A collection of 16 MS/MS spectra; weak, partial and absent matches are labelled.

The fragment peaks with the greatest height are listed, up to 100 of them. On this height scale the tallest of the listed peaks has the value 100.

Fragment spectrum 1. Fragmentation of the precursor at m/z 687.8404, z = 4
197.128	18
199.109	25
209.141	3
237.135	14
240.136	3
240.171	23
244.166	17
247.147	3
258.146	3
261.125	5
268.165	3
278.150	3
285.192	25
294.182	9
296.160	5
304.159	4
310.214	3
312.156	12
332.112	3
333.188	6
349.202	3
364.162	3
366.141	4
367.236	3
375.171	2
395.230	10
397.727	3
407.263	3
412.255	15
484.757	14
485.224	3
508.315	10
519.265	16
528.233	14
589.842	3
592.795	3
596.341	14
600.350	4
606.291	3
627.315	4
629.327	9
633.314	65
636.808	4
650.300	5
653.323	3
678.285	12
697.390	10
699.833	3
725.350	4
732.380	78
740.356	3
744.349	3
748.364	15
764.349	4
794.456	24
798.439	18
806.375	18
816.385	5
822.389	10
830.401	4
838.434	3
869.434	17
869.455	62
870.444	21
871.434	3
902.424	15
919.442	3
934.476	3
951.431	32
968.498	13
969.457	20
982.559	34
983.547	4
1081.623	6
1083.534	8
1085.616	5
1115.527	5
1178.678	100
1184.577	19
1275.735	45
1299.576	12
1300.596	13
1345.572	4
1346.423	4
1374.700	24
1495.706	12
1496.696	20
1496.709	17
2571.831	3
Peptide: VK[Carbamidomethyl]PEHANEKYPVDTDVHVNWTGR, doubtful / [Carbamidomethyl]-VKPEHANEKYPVDTDVHVNWTGR, doubtful
Fragment annotation (best match): b2-NH3 at 268.165, b2 at 285.192, int PVD at 312.156, y3 at 333.188, int PEH at 364.162, y8++ at 484.757, y4 at 519.265, y10++ at 592.795, b10++ at 627.315, y5 at 633.314, y11++ at 650.300, int PEHANE at 678.285, y12++ at 699.833, y6 at 732.380, y13++ at 748.364, b7-NH3 at 816.385, y7 at 869.434, y8 at 968.498, y9 at 1083.534, b19++ at 1115.527, y10 at 1184.577, y13 at 1495.706, y13 isotope at 1496.709

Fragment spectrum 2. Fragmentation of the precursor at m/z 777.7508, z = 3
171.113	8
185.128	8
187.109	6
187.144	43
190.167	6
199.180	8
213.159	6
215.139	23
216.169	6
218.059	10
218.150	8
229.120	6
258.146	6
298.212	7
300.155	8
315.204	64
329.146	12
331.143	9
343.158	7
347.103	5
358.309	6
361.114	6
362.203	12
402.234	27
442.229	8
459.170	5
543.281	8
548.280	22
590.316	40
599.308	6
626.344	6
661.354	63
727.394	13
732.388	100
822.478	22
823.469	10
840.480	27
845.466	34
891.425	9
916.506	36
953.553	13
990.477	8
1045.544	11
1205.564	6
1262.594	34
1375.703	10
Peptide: TIVNDIALILGC[Carbamidomethyl]EALAASTSPAK at M+3, fairly confident
Mods: carbamidomethylation on C12
Backbone bonds with an ion: 16 of 22
Organism: Verticillium dahliae
Fragment annotation: int LG at 171.113, int IA at 185.128, a2 at 187.144, int IV at 213.159, b2 at 215.139, int GC[Carbamidomethyl] at 218.059, y2 at 218.150, int DI at 229.120, int IAL at 298.212, int DIA at 300.155, y3 at 315.204, int VND at 329.146, int LGC[Carbamidomethyl] at 331.143, int NDI at 343.158, int GC[Carbamidomethyl]E at 347.103, int C[Carbamidomethyl]EA at 361.114, y4 at 402.234, int IVND at 442.229, b5 at 543.281, y6 at 590.316, y7 at 661.354, b7 at 727.394, y8 at 732.388, b8-H2O at 822.478, b8-NH3 at 823.469, b8 at 840.480, y9 at 845.466, y10 at 916.506, b9 at 953.553, y11 at 1045.544, y12 at 1205.564, y13 at 1262.594, y14 at 1375.703

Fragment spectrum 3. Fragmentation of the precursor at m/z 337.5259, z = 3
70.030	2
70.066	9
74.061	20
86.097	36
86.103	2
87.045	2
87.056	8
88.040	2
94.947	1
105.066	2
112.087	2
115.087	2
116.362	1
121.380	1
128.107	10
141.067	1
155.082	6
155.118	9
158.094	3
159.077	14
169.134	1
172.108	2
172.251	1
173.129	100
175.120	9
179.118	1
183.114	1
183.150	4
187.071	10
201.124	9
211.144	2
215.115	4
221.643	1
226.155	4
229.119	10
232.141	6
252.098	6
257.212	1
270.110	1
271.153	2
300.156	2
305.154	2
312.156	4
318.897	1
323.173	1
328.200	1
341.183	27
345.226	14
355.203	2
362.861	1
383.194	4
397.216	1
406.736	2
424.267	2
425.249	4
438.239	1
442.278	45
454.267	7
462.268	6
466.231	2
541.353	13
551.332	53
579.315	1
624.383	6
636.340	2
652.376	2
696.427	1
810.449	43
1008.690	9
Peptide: no reliable match

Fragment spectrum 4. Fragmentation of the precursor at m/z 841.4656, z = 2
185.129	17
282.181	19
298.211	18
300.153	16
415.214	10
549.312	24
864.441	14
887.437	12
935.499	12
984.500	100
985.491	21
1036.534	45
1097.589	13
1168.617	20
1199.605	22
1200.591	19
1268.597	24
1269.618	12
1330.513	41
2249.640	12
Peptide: LALALYTAAAEYALAR at M+1, fairly confident
Mods: none
Backbone bonds with an ion: 6 of 15
Organism: Verticillium dahliae
Fragment annotation: b2 at 185.129, b3 at 298.211, y8 at 864.441, y9 at 935.499, y10 at 1036.534, y11 at 1199.605

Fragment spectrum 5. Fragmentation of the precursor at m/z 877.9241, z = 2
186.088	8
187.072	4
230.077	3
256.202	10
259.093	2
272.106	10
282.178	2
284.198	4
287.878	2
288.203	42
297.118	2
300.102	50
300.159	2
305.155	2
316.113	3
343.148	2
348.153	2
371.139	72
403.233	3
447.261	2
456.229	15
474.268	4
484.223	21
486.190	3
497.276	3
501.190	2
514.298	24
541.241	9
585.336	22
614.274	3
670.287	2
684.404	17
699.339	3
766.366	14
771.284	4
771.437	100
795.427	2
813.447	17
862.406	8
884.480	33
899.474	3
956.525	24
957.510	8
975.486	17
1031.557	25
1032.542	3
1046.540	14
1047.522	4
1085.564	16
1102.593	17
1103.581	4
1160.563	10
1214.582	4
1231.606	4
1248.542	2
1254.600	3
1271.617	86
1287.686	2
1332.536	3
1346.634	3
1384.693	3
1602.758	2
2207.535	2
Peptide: C[Pyro-carbamidomethyl]GVAIGEEGQPSLADLR, leaning
Fragment annotation: int GQ at 186.088, int GE at 187.072, int EE at 259.093, a3 at 272.106, int VAI at 284.198, y2 at 288.203, b3 at 300.102, int IGE at 300.159, int GEE at 316.113, b4 at 371.139, y3 at 403.233, a5 at 456.229, y4 at 474.268, b5 at 484.223, b6 at 541.241, b7 at 670.287, y7 at 771.437, y9 at 956.525, y10 at 1085.564, y12-NH3 at 1254.600, y12 at 1271.617, y13 at 1384.693

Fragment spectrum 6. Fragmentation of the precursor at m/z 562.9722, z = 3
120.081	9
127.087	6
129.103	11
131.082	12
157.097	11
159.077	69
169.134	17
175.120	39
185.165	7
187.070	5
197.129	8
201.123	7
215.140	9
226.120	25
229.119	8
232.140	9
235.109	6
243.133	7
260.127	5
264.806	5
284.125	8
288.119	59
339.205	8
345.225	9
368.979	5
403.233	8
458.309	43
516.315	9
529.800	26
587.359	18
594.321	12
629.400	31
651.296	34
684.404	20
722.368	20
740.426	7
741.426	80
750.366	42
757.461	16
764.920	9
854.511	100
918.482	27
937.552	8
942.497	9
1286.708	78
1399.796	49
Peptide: TGEIVEVPVGPELLGR with a sodium ion in place of a proton (+21.982 Da); the site is not settled, fairly confident
Organism: Verticillium dahliae
Fragment annotation: int VG-CO at 129.103, a2 at 131.082, int VG at 157.097, b2 at 159.077, int VP-CO at 169.134, y1 at 175.120, int GE at 187.070, int VP at 197.129, int EI-CO at 215.140, y2 at 232.140, int EI at 243.133, a3 at 260.127, int GPE at 284.125, b3 at 288.119, y3 at 345.225, y4 at 458.309, y5 at 587.359, y11++ at 594.321, b6 at 651.296, y6 at 684.404, a7 at 722.368, y7 at 741.426, b7 at 750.366, y14++ at 764.920, y9 at 937.552, y12 at 1286.708, y13 at 1399.796

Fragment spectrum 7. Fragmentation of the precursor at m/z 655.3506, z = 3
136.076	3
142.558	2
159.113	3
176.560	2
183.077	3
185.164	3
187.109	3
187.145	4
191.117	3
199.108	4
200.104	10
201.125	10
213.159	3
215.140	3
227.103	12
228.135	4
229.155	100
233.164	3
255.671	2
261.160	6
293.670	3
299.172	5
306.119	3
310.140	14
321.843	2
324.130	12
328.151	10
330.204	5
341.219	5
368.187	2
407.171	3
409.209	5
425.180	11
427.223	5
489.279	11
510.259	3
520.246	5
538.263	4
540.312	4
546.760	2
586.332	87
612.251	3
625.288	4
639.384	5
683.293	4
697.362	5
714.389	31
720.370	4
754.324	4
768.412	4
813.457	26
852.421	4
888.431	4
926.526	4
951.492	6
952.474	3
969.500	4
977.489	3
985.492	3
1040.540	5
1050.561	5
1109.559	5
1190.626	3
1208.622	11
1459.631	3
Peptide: DAHTISLKENVPETVTPL, fairly confident
Mods: none
Backbone bonds with an ion: 8 of 17
Organism: Verticillium dahliae
Peptide ends: one end was not made by the enzyme
Fragment annotation: y2 at 229.155, b3-H2O at 306.119, int PET-H2O at 310.140, b3 at 324.130, int PET at 328.151, y3 at 330.204, b4-H2O at 407.171, b4 at 425.180, b5-H2O at 520.246, b5 at 538.263, b6 at 625.288, b7-H2O at 720.370, b10 at 1109.559, b11-H2O at 1190.626, b11 at 1208.622

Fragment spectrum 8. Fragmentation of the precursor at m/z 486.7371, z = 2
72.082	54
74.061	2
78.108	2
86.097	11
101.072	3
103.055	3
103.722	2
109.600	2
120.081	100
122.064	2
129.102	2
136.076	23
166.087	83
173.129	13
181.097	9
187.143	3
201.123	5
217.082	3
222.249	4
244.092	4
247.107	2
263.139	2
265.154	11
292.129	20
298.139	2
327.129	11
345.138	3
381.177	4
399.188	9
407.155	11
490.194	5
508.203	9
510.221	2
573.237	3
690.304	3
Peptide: YQDTVTVF, confident
Mods: none
Backbone bonds with an ion: 5 of 7
Organism: Verticillium dahliae
Peptide ends: one end was not made by the enzyme
Fragment annotation: immonium V at 72.082, immonium T at 74.061, immonium Q at 101.072, immonium F at 120.081, immonium Y at 136.076, y1 at 166.087, int TV-CO at 173.129, int TV at 201.123, int DT at 217.082, int QD at 244.092, y2 at 265.154, b2 at 292.129, int QDT-H2O at 327.129, int QDT at 345.138, b3 at 407.155, b4-H2O at 490.194, b4 at 508.203, b6-H2O at 690.304

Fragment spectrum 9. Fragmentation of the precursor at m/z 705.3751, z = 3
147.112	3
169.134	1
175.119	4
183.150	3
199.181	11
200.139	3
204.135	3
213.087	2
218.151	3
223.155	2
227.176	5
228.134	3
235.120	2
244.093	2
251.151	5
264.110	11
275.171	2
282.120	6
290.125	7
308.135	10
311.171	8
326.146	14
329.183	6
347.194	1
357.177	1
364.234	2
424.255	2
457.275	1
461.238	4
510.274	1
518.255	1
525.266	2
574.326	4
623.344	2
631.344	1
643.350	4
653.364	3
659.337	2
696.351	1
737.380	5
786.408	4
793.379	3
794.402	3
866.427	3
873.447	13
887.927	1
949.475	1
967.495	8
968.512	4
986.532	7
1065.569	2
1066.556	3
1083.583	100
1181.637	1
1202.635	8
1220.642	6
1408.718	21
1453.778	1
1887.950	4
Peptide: IILH[Carbamidomethyl]LKDEQTEYLNEAK, doubtful / IILHLK[Carbamidomethyl]DEQTEYLNEAK, doubtful / IILHLKD[Carbamidomethyl]EQTEYLNEAK, doubtful / IILHLKDE[Carbamidomethyl]QTEYLNEAK, doubtful
Fragment annotation (best match): y1 at 147.112, a2 at 199.181, y2-H2O at 200.139, y2 at 218.151, b2 at 227.176, y3-H2O at 329.183, y3 at 347.194, y4 at 461.238, y5 at 574.326, y6 at 737.380, y7 at 866.427, y14++ at 887.927, y8-H2O at 949.475, y15 at 1887.950

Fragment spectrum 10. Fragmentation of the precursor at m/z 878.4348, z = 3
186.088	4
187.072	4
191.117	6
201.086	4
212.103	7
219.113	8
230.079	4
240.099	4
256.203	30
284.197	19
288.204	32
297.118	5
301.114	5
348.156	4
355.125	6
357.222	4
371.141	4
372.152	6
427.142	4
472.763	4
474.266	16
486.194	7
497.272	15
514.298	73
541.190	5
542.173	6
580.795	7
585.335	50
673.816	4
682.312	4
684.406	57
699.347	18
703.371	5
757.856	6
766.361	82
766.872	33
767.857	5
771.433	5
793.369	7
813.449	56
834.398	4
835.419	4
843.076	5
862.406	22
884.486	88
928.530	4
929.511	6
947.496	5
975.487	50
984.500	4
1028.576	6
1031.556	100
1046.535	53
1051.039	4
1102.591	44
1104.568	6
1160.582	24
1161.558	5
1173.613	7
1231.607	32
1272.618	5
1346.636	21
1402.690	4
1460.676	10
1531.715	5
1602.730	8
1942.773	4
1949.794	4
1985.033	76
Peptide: [Carbamidomethyl]-LLYHDYLANADNAAFAEVAPELR, tentative / LLYH[Carbamidomethyl]DYLANADNAAFAEVAPELR, doubtful
Fragment annotation (best match): int AN at 186.088, int AD at 187.072, int AF-CO at 191.117, int AE at 201.086, int AF at 219.113, int DN at 230.079, a2 at 256.203, b2 at 284.197, y2 at 288.204, int NAD at 301.114, int FAE at 348.156, int ANAD at 372.152, y4-NH3 at 497.272, y4 at 514.298, b9++ at 580.795, y5 at 585.335, b11++ at 673.816, y6 at 684.406, b5 at 699.347, b13-NH3++ at 757.856, b13++ at 766.361, b14-NH3++ at 793.369, y7 at 813.449, b6 at 862.406, y8 at 884.486, a7 at 947.496, b7 at 975.487, y9 at 1031.556, b8 at 1046.535, y10 at 1102.591, b9 at 1160.582, y11 at 1173.613, b10 at 1231.607, b11 at 1346.636, y13 at 1402.690, b12 at 1460.676, b13 at 1531.715, b14 at 1602.730

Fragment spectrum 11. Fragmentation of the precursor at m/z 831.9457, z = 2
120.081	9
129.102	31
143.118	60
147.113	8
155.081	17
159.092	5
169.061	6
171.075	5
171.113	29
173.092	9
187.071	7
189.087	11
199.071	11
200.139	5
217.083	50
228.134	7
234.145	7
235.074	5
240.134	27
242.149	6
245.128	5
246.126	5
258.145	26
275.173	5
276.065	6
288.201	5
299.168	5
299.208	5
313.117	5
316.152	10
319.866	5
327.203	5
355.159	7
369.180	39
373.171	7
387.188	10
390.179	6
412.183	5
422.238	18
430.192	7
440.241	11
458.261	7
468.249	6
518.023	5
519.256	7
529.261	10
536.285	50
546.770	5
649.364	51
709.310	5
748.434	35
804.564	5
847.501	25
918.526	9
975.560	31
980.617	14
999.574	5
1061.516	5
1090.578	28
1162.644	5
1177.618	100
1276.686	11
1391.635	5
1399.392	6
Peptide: GISEVSDGAVVINFQK, fairly confident
Mods: none
Backbone bonds with an ion: 14 of 15
Fragment annotation: immonium F at 120.081, y1-H2O at 129.102, a2 at 143.118, y1 at 147.113, b2 at 171.113, int SE-CO at 189.087, int SE-H2O at 199.071, int IN-CO at 200.139, int SE at 217.083, int IN at 228.134, b3-H2O at 240.134, b3 at 258.145, y2 at 275.173, int SEV at 316.152, int VIN at 327.203, b4-H2O at 369.180, b4 at 387.188, int NFQ at 390.179, y3 at 422.238, b5-H2O at 468.249, y4-NH3 at 519.256, y4 at 536.285, y5 at 649.364, y6 at 748.434, y7 at 847.501, y8 at 918.526, y9 at 975.560, y10 at 1090.578, y11 at 1177.618, y12 at 1276.686

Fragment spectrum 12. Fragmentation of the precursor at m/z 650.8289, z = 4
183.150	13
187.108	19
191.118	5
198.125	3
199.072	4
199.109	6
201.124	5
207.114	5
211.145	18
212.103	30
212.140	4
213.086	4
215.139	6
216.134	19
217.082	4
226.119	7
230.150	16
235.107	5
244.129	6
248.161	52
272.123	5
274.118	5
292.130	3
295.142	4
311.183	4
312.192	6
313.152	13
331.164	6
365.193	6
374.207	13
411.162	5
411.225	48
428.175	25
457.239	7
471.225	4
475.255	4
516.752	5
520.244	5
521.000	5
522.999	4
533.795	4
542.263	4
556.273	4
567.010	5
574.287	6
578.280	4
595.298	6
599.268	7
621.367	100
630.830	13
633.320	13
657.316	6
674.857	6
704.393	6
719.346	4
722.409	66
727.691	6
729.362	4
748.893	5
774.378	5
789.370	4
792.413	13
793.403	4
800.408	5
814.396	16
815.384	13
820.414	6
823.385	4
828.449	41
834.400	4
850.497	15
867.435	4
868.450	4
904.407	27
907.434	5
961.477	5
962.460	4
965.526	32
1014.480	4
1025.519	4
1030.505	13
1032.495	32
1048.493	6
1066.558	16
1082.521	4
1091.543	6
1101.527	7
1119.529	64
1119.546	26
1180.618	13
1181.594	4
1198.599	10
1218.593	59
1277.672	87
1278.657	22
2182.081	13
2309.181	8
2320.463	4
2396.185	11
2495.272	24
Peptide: [Carbamidomethyl]-VSKDTEMLGSFAPNTDKTPIYTK, tentative / VSKDTEM[Carbamidomethyl]LGSFAPNTDKTPIYTK, doubtful / VSK[Carbamidomethyl]DTEMLGSFAPNTDKTPIYTK, doubtful
Fragment annotation (best match): int PI-CO at 183.150, int DT-H2O at 199.072, int TP at 199.109, int SF-CO at 207.114, int PI at 211.145, int PN at 212.103, a2 at 216.134, int DT at 217.082, b2-H2O at 226.119, y2-H2O at 230.150, int SF at 235.107, b2 at 244.129, y2 at 248.161, int GSF-H2O at 274.118, int GSF at 292.130, int PNT-H2O at 295.142, y5++ at 311.183, int TPI at 312.192, int PNT at 313.152, int SKD at 331.164, int PIY at 374.207, y3 at 411.225, int PNTD at 428.175, int TPIY at 475.255, y9++ at 533.795, int PNTDK at 556.273, y5 at 621.367, y11-NH3++ at 630.830, int PNTDKT at 657.316, y12++ at 674.857, y6-H2O at 704.393, y6 at 722.409, y15++ at 820.414, y7 at 850.497, parent+++ at 867.435, y16-NH3++ at 868.450, b8 at 961.477, y8 at 965.526, y9 at 1066.558, y10 at 1180.618, b22-H2O++ at 1218.593, y11 at 1277.672

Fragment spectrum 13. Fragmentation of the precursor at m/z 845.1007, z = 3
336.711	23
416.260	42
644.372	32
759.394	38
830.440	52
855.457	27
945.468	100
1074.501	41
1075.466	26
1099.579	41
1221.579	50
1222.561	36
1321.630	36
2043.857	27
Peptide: LSLELGGNAPFIVFEDADLDVAAR at M+1, fairly confident
Mods: none
Backbone bonds with an ion: 9 of 23
Organism: Verticillium dahliae
Fragment annotation: y4 at 416.260, y6 at 644.372, y7 at 759.394, y8 at 830.440, b9 at 855.457, y9 at 945.468, y10 at 1074.501, b11 at 1099.579, y11 at 1221.579

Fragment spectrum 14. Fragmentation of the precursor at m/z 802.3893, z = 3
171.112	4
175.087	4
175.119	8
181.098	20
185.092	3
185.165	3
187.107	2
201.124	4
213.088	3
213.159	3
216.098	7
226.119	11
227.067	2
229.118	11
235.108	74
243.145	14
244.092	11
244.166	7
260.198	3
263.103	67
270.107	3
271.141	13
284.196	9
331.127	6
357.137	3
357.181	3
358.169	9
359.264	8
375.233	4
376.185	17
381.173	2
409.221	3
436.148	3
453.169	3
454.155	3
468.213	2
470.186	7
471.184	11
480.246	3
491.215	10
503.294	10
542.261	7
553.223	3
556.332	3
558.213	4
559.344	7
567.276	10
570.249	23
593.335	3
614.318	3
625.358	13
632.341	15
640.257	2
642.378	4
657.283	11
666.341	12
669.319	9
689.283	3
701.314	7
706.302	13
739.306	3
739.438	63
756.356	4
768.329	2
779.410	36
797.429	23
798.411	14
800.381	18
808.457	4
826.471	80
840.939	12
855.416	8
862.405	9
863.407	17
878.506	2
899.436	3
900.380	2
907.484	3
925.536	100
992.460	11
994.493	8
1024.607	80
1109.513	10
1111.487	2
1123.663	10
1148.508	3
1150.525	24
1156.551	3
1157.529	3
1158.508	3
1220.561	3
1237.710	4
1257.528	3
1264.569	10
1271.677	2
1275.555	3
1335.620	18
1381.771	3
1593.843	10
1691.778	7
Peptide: VEEIDKPQEDIDSQFEQTVR, fairly confident
Mods: none
Backbone bonds with an ion: 10 of 19
Peptide ends: one end was not made by the enzyme
Fragment annotation: y1 at 175.119, a2 at 201.124, b2 at 229.118, y4-H2O++ at 243.145, y3 at 375.233, y4 at 503.294, y5-H2O at 614.318, y5 at 632.341, y11++ at 669.319, y6 at 779.410, y8 at 994.493, y9 at 1109.513, y14 at 1691.778

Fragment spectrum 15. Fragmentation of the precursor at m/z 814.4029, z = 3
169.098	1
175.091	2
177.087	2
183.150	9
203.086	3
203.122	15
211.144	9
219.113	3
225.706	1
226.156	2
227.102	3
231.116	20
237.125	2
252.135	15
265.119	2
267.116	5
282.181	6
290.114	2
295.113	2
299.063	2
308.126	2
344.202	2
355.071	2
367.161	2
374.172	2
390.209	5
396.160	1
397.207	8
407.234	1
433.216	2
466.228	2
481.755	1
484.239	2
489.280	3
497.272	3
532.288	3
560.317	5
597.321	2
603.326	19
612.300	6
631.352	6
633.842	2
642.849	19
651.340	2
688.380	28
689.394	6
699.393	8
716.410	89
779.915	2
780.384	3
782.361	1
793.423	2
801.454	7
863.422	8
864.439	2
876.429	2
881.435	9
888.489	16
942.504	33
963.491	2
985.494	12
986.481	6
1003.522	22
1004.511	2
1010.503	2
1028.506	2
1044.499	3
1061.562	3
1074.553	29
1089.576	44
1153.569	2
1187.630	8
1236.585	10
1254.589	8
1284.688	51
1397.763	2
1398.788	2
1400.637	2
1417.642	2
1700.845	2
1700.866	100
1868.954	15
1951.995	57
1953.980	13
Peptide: RFEVALPEFPKDGVDPATYMAS at M+1, confident
Mods: none
Backbone bonds with an ion: 12 of 21
Fragment annotation: int PA at 169.098, int MA-CO at 175.091, y2 at 177.087, int LP-CO at 183.150, int MA at 203.086, int LP at 211.144, int PK at 226.156, int PE at 227.102, int TY-CO at 237.125, int TY at 265.119, int YM-CO at 267.116, int ALP at 282.181, y3-H2O at 290.114, int YM at 295.113, y3 at 308.126, int PEF at 374.172, int TYM at 396.160, b7++ at 407.234, b3 at 433.216, int PKDGV at 497.272, b4 at 532.288, b5 at 603.326, int PKDGVD at 612.300, b6 at 716.410, b14++ at 793.423, b8 at 942.504, b9 at 1089.576, b15 at 1700.866, b17 at 1868.954, b18-H2O at 1951.995

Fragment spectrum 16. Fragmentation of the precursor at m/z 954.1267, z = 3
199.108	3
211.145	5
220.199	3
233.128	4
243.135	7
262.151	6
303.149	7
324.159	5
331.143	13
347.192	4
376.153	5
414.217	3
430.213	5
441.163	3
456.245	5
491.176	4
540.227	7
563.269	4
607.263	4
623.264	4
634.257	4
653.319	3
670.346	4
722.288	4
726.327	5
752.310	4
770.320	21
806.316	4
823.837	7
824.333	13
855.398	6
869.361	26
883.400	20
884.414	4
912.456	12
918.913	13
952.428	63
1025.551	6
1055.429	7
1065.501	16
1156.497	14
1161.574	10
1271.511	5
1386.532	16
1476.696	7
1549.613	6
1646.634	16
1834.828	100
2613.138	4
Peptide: LELENVDVIPPETDTELPEYTDAEK at M+1, fairly confident
Mods: none
Backbone bonds with an ion: 8 of 24
Organism: Verticillium dahliae
Fragment annotation: int IP at 211.145, b2 at 243.135, y3 at 347.192, int LENV at 456.245, int PPETD at 540.227, y5 at 563.269, y6 at 726.327, b8 at 912.456, y8 at 952.428, b9 at 1025.551, y9 at 1065.501, y16 at 1834.828

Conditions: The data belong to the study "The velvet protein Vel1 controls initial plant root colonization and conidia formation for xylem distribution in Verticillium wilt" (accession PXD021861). Sampled organism(s): Verticillium dahliae JR2. Protease: trypsin. Instrument for these spectra: Q Exactive HF. Note that fragments of known charge are reported as if singly charged.